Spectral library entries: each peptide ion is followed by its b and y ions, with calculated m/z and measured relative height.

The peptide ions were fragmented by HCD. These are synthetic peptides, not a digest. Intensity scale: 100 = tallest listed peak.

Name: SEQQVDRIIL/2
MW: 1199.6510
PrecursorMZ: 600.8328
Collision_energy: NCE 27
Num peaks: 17
132.102 15 y1
217.082 20 b2
245.186 34 y2
345.140 15 b3
422.201 41 b7(2+)
473.199 10 b4
478.743 34 b8(2+)
492.795 10 y8(2+)
514.371 6 y4
572.267 9 b5
629.398 36 y5
728.466 36 y6
843.396 37 b7
856.525 41 y7
956.480 100 b8
984.584 21 y8
1069.564 19 b9

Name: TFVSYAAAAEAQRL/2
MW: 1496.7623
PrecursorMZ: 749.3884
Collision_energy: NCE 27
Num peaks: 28
132.102 1 y1
249.123 100 b2
288.203 10 y2
348.192 24 b3
416.262 9 y3
435.224 12 b4
450.749 1 y9(2+)
487.299 22 y4
532.280 2 y10(2+)
575.796 1 y11(2+)
598.287 3 b5
616.341 30 y5
625.330 2 y12(2+)
669.324 6 b6
683.841 1 b13(2+)
687.378 48 y6
740.361 8 b7
758.416 59 y7
811.398 5 b8
829.453 71 y8
882.436 3 b9
900.490 71 y9
1011.478 1 b10
1063.553 32 y10
1082.515 1 b11
1150.585 68 y11
1210.574 1 b12
1249.654 28 y12

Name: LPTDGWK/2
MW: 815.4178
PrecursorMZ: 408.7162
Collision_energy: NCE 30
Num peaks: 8
147.113 6 y1
211.144 5 b2
333.192 1 y2
352.174 100 y6(2+)
390.214 6 y3
505.241 5 y4
606.288 25 y5
703.341 48 y6

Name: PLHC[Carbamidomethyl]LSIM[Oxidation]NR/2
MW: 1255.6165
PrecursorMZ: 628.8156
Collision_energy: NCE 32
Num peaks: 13
175.119 18 y1
211.144 8 b2
289.162 7 y2
348.203 26 b3
436.197 3 y3
508.234 8 b4
523.747 100 y8(2+)
580.289 9 y9(2+)
621.318 4 b5
636.313 24 y5
749.397 29 y6
909.428 61 y7
1046.487 16 y8

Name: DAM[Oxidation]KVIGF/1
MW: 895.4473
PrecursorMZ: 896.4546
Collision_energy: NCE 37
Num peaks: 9
166.086 13 y1
187.071 49 b2
223.108 4 y2
334.107 100 b3
336.192 5 y3
462.202 25 b4
561.270 51 b5
563.355 5 y5
674.354 4 b6

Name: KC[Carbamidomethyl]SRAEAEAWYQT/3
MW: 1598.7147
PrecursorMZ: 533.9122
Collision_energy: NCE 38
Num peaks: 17
120.066 77 y1
248.124 8 y2
289.133 2 b2
366.677 8 b6(2+)
402.195 14 b7(2+)
466.716 54 b8(2+)
502.235 100 b9(2+)
532.266 5 b4
595.275 31 b10(2+)
603.303 2 b5
612.786 2 y10(2+)
676.806 9 b11(2+)
732.346 13 b6
803.383 11 b7
932.425 41 b8
1003.463 75 b9
1189.542 17 b10

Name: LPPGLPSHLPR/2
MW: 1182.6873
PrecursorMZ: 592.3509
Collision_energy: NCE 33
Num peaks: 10
175.119 23 y1
211.144 16 b2
272.172 5 y2
353.703 5 y6(2+)
365.218 10 b4
487.283 24 y9(2+)
535.809 96 y10(2+)
706.399 35 y6
876.505 7 y8
973.558 100 y9

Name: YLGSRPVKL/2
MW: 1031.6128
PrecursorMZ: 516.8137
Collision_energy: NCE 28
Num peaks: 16
132.102 3 y1
260.197 7 y2
277.155 19 b2
334.176 2 b3
378.740 4 y7(2+)
421.208 1 b4
435.282 10 y8(2+)
451.266 5 b8(2+)
456.318 2 y4
577.309 3 b5
612.419 2 y5
699.451 4 y6
756.473 100 y7
773.430 13 b7
869.557 16 y8
901.525 6 b8

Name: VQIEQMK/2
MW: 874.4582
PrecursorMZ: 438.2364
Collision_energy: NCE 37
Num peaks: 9
147.113 83 y1
228.134 67 b2
278.153 100 y2
341.218 2 b3
406.212 40 y3
470.261 1 b4
535.254 71 y4
648.339 81 y5
776.397 16 y6

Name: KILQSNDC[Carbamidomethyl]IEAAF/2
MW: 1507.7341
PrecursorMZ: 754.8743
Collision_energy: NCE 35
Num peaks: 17
166.086 100 y1
237.123 47 y2
242.186 9 b2
308.160 2 y3
355.270 21 b3
400.219 20 b7(2+)
480.234 8 b8(2+)
483.329 18 b4
536.776 1 b9(2+)
570.361 5 b5
601.298 1 b10(2+)
684.404 7 b6
799.431 33 b7
959.461 68 b8
1072.546 25 b9
1201.588 10 b10
1272.625 3 b11

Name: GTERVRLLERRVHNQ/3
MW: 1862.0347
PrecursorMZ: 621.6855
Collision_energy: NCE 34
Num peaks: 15
147.076 86 y1
159.076 21 b2
261.119 27 y2
350.198 35 b6(2+)
398.178 24 y3
405.228 100 y6(2+)
444.220 13 b4
463.283 19 b8(2+)
497.247 17 y4
527.804 48 b9(2+)
605.854 18 b10(2+)
653.348 20 y5
710.418 23 y11(2+)
809.449 17 y6
1054.600 20 b9

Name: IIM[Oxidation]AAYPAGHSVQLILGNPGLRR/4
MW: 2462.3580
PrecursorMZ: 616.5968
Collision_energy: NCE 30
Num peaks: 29
175.119 3 y1
227.175 28 b2
299.693 2 y5(2+)
374.211 17 b3
441.767 2 y8(2+)
445.248 4 b4
498.309 3 y9(2+)
516.285 4 b5
520.642 4 y14(3+)
539.650 4 y15(3+)
554.851 3 y10(2+)
563.329 4 y16(3+)
595.680 100 y17(3+)
618.880 6 y11(2+)
650.034 39 y18(3+)
668.415 6 y12(2+)
673.713 9 y19(3+)
679.348 3 b6
697.392 21 y20(3+)
711.931 16 y13(2+)
712.421 11 y6
746.404 24 y21(3+)
780.460 6 y14(2+)
808.971 12 y15(2+)
844.489 11 y16(2+)
893.016 93 y17(2+)
974.547 17 y18(2+)
1010.066 6 y19(2+)
1045.584 4 y20(2+)